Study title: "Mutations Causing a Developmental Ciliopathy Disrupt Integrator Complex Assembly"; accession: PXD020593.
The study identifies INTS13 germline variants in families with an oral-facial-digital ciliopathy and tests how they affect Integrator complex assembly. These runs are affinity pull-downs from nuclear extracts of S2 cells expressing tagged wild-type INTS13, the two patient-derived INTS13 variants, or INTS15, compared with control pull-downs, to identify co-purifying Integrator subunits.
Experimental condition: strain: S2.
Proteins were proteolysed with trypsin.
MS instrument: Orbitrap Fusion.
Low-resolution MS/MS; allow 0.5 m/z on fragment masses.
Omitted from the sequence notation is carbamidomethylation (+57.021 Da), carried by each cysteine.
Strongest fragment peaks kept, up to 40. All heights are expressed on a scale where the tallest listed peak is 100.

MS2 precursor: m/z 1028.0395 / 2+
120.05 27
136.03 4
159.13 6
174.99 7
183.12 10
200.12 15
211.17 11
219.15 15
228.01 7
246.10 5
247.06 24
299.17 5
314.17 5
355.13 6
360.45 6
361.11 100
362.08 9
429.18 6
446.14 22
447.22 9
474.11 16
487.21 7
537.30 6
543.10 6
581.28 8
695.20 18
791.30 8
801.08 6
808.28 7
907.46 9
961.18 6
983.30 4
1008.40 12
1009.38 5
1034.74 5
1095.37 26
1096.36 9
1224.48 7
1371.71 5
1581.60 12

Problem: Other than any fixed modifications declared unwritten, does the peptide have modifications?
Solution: No, none to report.

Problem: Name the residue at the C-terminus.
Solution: Arginine, written R.

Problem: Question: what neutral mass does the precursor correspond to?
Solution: (m/z − 1.00728) × 2 = 2054.064 Da.

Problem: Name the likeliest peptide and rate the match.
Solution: FVNLPIFESTVLNCFVR
Confidence: very high

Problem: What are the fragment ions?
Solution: y1 = 174.99 | y4 = 581.28 | y5 = 695.20 | y6 = 808.28 | y7 = 907.46 | y8 = 1008.40 | y9 = 1095.37 | y10 = 1224.48 | y11 = 1371.71 | y13 = 1581.60 | b2 = 247.06 | b3 = 361.11 | b4 = 474.11 | a2 = 219.15 | a4 = 446.14 | a5 = 543.10 | y6-NH3 or y13(2+) = 791.30 | b3+i = 362.08 | y8+i = 1009.38 | y9+i = 1096.36